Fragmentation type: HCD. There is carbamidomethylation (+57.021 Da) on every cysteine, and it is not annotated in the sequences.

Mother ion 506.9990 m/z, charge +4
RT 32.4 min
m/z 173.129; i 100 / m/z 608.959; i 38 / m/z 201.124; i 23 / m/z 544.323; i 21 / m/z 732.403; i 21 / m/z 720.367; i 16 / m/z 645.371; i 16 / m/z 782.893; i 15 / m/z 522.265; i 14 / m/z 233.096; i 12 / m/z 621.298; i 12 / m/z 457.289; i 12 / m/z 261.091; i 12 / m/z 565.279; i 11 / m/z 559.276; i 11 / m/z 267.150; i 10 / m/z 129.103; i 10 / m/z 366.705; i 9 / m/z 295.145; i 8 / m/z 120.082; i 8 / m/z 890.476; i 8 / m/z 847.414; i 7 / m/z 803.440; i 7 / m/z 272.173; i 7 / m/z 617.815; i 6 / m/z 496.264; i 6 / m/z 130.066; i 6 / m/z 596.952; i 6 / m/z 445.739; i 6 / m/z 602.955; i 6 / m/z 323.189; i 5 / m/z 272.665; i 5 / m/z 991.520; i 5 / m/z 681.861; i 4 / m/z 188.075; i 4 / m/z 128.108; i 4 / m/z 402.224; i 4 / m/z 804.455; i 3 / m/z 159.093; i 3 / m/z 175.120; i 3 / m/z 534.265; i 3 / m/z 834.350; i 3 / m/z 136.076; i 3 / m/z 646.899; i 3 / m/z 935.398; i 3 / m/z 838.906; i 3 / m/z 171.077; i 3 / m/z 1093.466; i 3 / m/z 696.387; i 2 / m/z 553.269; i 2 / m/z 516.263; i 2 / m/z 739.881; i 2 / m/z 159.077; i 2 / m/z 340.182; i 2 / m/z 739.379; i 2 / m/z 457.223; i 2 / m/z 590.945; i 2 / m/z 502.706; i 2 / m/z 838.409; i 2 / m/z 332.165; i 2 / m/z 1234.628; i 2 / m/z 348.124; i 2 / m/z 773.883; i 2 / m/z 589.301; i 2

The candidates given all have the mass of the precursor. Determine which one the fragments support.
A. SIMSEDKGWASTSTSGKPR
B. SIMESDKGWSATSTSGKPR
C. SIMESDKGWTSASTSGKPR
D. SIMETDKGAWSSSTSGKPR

The answer is C.

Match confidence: very high
Assignments:
  175.120 y1
  272.173 y2
  457.289 y4
  544.323 y5
  272.665 y5^2
  645.371 y6
  323.189 y6^2
  732.403 y7
  366.705 y7^2
  803.440 y8
  402.224 y8^2
  890.476 y9
  445.739 y9^2
  991.520 y10
  496.264 y10^2
  589.301 y11^2
  1234.628 y12
  617.815 y12^2
  681.861 y13^2
  739.379 y14^2
  782.893 y15^2
  522.265 y15^3
  847.414 y16^2
  565.279 y16^3
  608.959 y17^3
  201.124 b2
  332.165 b3
  773.883 y15-H2O^2
  838.409 y16-H2O^2
  838.906 y16-NH3^2
  173.129 a2
  159.077 int(SA)
  233.096 int(ME-CO)
  261.091 int(ME)
  348.124 int(MES)
  159.093 immonium W
  739.881 y14^2 iso1